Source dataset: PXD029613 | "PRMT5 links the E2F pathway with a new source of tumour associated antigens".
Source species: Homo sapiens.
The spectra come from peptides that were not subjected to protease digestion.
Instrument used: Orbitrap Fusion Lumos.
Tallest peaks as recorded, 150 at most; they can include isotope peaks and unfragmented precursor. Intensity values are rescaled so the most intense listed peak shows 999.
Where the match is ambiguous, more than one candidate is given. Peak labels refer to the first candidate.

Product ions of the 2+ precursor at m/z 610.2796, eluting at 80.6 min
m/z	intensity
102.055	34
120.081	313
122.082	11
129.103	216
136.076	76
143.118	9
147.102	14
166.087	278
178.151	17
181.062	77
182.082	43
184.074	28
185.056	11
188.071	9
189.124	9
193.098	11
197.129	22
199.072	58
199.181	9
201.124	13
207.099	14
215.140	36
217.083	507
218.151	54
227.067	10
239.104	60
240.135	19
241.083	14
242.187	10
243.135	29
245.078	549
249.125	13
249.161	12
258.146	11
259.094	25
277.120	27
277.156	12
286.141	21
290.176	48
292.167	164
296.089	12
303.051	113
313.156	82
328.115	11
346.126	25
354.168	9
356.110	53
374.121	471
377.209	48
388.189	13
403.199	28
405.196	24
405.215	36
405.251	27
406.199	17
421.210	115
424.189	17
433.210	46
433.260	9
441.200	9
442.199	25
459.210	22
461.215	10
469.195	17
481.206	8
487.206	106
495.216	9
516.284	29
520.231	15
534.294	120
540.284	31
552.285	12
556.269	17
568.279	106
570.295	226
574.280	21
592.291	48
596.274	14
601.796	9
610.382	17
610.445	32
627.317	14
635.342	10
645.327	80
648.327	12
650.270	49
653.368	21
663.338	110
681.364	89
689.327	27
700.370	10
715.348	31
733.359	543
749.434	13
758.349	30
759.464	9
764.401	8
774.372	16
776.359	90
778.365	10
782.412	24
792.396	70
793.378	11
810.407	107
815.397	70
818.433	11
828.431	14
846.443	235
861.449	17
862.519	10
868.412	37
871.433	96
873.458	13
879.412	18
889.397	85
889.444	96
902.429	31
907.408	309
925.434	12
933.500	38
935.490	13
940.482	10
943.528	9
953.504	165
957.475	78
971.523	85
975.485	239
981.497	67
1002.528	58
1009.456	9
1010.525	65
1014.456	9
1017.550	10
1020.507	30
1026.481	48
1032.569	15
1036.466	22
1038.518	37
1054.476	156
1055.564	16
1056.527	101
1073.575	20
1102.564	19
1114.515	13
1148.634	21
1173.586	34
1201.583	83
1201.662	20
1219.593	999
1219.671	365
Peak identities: 166.09 (y1); 313.16 (y2); 442.20 (y3); 570.30 (y4); 733.36 (y5); 846.44 (y6); 975.49 (y7); 245.08 (b2); 374.12 (b3); 487.21 (b4); 650.27 (b5); 778.37 (b6); 907.41 (b7); 1054.48 (b8); 424.19 (y3-H2O); 552.29 (y4-H2O); 715.35 (y5-H2O); 828.43 (y6-H2O); 957.48 (y7-H2O); 227.07 (b2-H2O); 356.11 (b3-H2O); 469.20 (b4-H2O); 889.40 (b7-H2O); 1036.47 (b8-H2O); 217.08 (a2); 346.13 (a3); 459.21 (a4); 879.41 (a7); 1026.48 (a8); 215.14 (EI-CO internal); 240.14 (KE-H2O internal); 241.08 (EE-H2O internal); 243.14 (EI internal); 249.13 (EF-CO internal); 249.16 (IY-CO internal); 258.15 (KE internal); 259.09 (EE internal); 277.12 (EF internal); 277.16 (IY internal); 292.17 (YK internal); 388.19 (EIY-H2O internal); 403.20 (YKE-H2O internal); 405.22 (KEF internal); 405.25 (IYK internal); 406.20 (EIY internal); 421.21 (YKE internal); 534.29 (EIYK internal); 568.28 (YKEF internal); 102.06 (imm(E)); 120.08 (imm(F)); 136.08 (imm(Y))
Best hit: DEEIYKEFF 99%
Mods: none; Explained intensity: 54%; Cleavages seen: 7 of 8; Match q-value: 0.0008; From protein: Menin (MEN1, O00255); Location: 357-365; Observed mass: 1218.545 Da